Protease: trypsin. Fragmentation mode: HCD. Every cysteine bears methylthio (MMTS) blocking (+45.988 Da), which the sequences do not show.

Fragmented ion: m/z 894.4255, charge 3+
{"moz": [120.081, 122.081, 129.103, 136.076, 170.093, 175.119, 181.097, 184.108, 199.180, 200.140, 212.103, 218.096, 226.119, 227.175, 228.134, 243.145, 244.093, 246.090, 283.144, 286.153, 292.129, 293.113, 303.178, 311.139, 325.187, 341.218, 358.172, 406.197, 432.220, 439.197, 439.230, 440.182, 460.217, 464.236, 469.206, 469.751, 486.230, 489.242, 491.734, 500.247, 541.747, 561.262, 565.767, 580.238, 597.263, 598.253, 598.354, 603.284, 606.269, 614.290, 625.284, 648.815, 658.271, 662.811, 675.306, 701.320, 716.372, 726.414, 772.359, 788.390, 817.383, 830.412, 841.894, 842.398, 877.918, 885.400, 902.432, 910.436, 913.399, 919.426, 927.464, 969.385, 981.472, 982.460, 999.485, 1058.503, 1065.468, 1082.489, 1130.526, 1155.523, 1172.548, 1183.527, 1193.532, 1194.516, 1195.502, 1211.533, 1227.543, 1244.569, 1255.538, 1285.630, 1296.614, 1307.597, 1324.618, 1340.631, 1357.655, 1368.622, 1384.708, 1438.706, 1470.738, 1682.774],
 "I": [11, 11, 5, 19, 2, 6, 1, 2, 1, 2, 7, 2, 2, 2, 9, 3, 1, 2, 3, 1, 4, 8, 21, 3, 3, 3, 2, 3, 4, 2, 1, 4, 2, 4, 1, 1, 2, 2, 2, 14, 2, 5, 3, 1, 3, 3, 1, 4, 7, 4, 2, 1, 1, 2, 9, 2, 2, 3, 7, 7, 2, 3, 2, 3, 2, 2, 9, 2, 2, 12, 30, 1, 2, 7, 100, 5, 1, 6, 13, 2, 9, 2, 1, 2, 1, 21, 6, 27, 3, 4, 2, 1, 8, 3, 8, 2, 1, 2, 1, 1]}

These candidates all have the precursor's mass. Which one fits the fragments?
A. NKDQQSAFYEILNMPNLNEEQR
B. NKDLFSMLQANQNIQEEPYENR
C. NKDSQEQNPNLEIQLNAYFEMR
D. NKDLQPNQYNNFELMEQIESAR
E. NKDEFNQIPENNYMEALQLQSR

The answer is A.

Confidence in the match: 99%
Marked peaks:
120.081,immonium F
136.076,immonium Y
175.119,y1+
184.108,PN-CO internal
199.180,IL-CO internal
200.140,LN-CO internal
212.103,PN internal
218.096,NM-CO internal
226.119,b2-NH3+
227.175,IL internal
228.134,LN internal
243.145,b2+
244.093,DQ internal
246.090,NM internal
283.144,FY-CO internal
286.153,y2-NH3+
293.113,YE internal
303.178,y2+
311.139,FY internal
325.187,PNL internal
341.218,ILN internal
358.172,b3+
406.197,YEI internal
432.220,y3+
439.230,PNLN internal
440.182,FYE internal
460.217,b8++
469.206,b4-NH3+
486.230,b4+
491.734,y8-NH3++
500.247,y8++
541.747,b9++
561.262,y4+
565.767,y9++
597.263,b5-NH3+
606.269,b10++
614.290,b5+
662.811,b11++
675.306,y5+
701.320,b6+
772.359,b7+
788.390,y6+
841.894,b14++
842.398,b14++ isotope
885.400,y7-NH3+
902.432,y7+
919.426,b8+
981.472,y8-H2O+
982.460,y8-NH3+
999.485,y8+
1065.468,b9-NH3+
1082.489,b9+
1130.526,y9+
1193.532,b10-H2O+
1194.516,b10-NH3+
1211.533,b10+
1227.543,y10-NH3+
1244.569,y10+
1296.614,a11+
1307.597,b11-NH3+
1324.618,b11+
1340.631,y11-NH3+
1357.655,y11+
1470.738,y12+
1682.774,b14+